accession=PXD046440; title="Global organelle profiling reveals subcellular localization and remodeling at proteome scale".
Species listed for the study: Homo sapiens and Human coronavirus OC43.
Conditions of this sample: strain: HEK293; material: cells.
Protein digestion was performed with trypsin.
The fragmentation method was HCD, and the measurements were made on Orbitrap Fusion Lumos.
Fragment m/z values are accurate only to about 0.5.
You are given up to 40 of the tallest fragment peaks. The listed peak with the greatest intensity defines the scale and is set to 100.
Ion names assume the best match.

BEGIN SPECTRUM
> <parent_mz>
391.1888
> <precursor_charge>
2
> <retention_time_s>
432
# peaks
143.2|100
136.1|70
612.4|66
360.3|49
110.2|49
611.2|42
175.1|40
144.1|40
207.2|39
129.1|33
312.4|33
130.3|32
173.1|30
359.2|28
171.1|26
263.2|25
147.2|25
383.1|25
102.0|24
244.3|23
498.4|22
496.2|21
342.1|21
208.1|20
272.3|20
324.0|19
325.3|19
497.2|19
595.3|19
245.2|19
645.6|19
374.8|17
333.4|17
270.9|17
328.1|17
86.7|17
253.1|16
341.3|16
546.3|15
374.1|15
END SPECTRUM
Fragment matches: 147.2 [a2], 175.1 [y1 or b2], 312.4 [y2 or b3], 110.2 [imm H]
Sequence: SSHSAHR (confidence 40%)
Precursor neutral mass: 780.363 Da